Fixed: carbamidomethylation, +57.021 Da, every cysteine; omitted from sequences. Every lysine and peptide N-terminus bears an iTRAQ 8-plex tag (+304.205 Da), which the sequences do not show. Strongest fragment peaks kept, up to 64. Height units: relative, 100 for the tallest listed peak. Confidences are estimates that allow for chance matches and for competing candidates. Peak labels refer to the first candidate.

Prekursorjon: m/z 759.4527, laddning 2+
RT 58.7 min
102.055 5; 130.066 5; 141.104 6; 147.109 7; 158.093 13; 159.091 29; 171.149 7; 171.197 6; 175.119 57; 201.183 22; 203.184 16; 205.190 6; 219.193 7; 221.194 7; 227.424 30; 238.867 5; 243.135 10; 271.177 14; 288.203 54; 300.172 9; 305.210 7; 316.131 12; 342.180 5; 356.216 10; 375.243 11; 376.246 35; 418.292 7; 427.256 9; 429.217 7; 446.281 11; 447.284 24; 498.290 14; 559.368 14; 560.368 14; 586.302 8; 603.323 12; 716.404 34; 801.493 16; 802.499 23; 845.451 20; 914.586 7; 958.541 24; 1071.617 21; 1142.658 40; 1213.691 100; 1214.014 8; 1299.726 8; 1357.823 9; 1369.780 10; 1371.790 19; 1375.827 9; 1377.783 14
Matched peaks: 175.12 -> y1 | 288.20 -> y2 | 603.32 -> y4 | 716.40 -> y5 | 845.45 -> y6 | 958.54 -> y7 | 1071.62 -> y8 | 1142.66 -> y9 | 376.25 -> b1 | 447.28 -> b2 | 560.37 -> b3 | 802.50 -> b5 | 158.09 -> y1-NH3 | 271.18 -> y2-NH3 | 586.30 -> y4-NH3 | 243.14 -> LE internal | 300.17 -> LW internal | 316.13 -> WE internal | 356.22 -> LLE internal | 427.26 -> ALLE internal | 102.06 -> imm(E) | 159.09 -> imm(W) | 305.21 -> intact tag
Suggested sequence: AALLELWELR
Probability correct: 99%
Modifications: only the fixed ones
Formula: C64[13C]7H116N17[15N]O18
Error: -0.8 ppm
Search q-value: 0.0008

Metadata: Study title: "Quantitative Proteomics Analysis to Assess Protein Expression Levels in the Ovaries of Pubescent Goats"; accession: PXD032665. The sample originates from Capra hircus. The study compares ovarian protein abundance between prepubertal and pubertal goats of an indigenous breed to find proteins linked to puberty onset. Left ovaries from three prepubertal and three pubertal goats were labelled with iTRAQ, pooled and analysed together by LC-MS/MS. Experimental condition: strain: Anhui white goat; material: ovary; itraq mix: prepubertal and pubertal ovaries. The protein sample was treated with trypsin for digestion. MS used: Q Exactive HF.